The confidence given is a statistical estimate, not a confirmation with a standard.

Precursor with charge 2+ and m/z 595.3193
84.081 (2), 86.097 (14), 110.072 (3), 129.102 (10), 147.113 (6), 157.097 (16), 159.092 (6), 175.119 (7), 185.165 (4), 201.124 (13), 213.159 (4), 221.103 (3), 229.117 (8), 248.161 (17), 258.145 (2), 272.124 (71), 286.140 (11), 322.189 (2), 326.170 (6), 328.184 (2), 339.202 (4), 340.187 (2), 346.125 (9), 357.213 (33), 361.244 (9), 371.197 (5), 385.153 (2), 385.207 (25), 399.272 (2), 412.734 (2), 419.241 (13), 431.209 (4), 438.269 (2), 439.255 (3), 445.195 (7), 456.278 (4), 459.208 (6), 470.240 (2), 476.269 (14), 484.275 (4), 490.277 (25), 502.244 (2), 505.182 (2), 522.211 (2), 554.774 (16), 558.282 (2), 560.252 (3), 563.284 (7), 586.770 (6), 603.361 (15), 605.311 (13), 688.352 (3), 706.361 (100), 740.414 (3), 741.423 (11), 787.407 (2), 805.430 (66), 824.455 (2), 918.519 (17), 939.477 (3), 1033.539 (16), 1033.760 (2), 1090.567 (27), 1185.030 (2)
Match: VGDLVTEDITK, 99%
Molecular formula: C51H88N12O20 | Theoretical neutral mass: 1188.6238 Da | Intensity explained: 75% | Backbone bonds with an ion: 10 of 10 | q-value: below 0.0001 | From protein: Uncharacterized protein (SMACR_06077, A0A8S8ZRW3) | Order taken from the database: none
Peaks accounted for: 147.113 is y1; 248.161 is y2; 361.244 is y3; 476.269 is y4; 605.311 is y5; 706.361 is y6; 805.430 is y7; 918.519 is y8; 1033.539 is y9; 1090.567 is y10; 157.097 is b2; 272.124 is b3; 385.207 is b4; 484.275 is b5; 688.352 is y6-18; 129.102 is a2; 357.213 is a4; 456.278 is a5; 185.165 is internal LV-28; 201.124 is internal VT; 213.159 is internal LV; 229.117 is internal DL; 286.140 is internal GDL; 328.184 is internal DLV; 346.125 is internal TED; 445.195 is internal VTED; 459.208 is internal TEDI; 84.081 is imm. K-17; 86.097 is imm. L/I

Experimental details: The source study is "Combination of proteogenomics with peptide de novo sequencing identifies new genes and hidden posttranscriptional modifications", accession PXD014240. Sample from Sordaria macrospora. Sample conditions: strain: R19027 (wild type); genotype: wild type; genome: PRJNA391581; material: mycelium; time: 7 days; medium: BMM liquid medium; method: trypsin digestion, pH 8. enzyme=trypsin.